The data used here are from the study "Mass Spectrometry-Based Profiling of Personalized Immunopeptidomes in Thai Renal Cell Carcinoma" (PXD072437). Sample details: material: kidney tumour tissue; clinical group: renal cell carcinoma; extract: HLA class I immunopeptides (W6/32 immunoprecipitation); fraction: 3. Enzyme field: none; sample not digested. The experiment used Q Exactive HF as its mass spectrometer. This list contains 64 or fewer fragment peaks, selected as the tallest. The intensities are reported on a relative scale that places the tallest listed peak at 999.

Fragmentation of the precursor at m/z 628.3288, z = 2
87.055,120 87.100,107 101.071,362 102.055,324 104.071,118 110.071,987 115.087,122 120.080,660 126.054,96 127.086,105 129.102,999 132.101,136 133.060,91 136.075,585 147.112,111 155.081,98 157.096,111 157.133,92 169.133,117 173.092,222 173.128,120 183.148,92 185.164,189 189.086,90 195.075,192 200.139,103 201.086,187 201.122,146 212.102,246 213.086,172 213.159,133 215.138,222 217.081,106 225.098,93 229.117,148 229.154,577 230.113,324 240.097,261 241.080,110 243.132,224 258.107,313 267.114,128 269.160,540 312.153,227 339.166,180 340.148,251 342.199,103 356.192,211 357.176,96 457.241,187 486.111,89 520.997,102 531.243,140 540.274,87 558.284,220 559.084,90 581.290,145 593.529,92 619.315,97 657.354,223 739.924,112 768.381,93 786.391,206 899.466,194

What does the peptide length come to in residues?
11 residues.

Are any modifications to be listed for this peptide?
Nope.

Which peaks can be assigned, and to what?
132.10 y1 +L
269.16 y2 +H
356.19 y3 +S
457.24 y4 +T
558.28 y5 +T
657.35 y6 +V
786.39 y7 +E
258.11 b2 +QE
357.18 b3 +V
540.27 y5-H2O
768.38 y7-H2O
240.10 b2-H2O
241.08 b2-NH3
339.17 b3-H2O
340.15 b3-NH3
581.29 b5-H2O
101.07 a1
230.11 a2
619.32 p-H2O²⁺
342.20 int EVL
102.06 Imm-E
110.07 Imm-H

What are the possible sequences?
QEVLEVTTSHL 0.99

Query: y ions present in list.
y1, y2, y3, y4, y5, y6 and y7.

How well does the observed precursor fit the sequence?
Calculated m/z: 628.3301; error: -2.0 ppm.

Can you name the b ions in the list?
b2 and b3.

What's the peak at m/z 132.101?
Assignment for m/z 132.101: y1, i.e. the last residue (L), charge 1+.